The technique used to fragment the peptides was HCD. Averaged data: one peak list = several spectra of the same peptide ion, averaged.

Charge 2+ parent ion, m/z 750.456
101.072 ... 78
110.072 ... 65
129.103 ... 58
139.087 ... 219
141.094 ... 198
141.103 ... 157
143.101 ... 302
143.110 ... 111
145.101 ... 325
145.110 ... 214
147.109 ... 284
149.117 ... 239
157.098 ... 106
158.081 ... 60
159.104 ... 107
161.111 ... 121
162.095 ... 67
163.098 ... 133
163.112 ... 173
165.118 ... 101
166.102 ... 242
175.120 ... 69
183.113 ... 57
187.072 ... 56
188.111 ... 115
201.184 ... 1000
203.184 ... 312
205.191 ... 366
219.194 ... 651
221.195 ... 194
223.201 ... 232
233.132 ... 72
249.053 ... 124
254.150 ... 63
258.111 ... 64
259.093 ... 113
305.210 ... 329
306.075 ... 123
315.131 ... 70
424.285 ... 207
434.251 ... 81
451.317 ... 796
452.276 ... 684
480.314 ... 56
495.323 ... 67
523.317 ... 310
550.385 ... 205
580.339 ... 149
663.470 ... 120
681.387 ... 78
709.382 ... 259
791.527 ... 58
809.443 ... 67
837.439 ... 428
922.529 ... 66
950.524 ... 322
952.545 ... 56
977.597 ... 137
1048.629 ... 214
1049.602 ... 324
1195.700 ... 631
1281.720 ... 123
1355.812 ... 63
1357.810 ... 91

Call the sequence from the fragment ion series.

Taking the precursor at m/z 750.456 with its charge of 2+, we get a neutral mass of 1498.897 Da.

y ions, from the C-terminus, starting at water plus a proton (19.018):
y1 451.317: +432.299 = K(+304.21)
y2 550.385: +99.068 = V
y3 663.470: +113.085 = L/I
y4 791.527: +128.057 = Q
y? 977.597: +186.070 = maybe W, or A + D, or E + G; order not shown
y? 1048.629: +71.032 = A
Gap from the last y ion to MH+: 451.28 = F with the terminal +304.21

The b-ion series, read from the N-terminus, with a start of 1.007 (one proton):
b1 452.276: +451.269 = F with the terminal +304.21
b2 523.317: +71.041 = A
b3 580.339: +57.022 = G
b4 709.382: +129.043 = E
b5 837.439: +128.057 = Q
b6 950.524: +113.085 = L/I
Gap from the last b ion to MH+ - H2O: 531.37 = maybe K(+304.21) + V; order not shown

The matched peptide reads (itraq8)-FAGEQLVK(itraq8) and has a calculated mass of 1498.897 Da. Note that the steps do not separate L from I.

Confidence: 99%
Assignments: 451.317 y1; 550.385 y2; 663.470 y3; 791.527 y4; 977.597 y6; 1048.629 y7; 452.276 b1; 523.317 b2; 580.339 b3; 709.382 b4; 837.439 b5; 950.524 b6; 424.285 a1; 495.323 a2; 681.387 a4; 809.443 a5; 922.529 a6; 258.111 internal-AGE; 315.131 internal-GEQ; 101.072 Imm-Q; 305.210 tag ion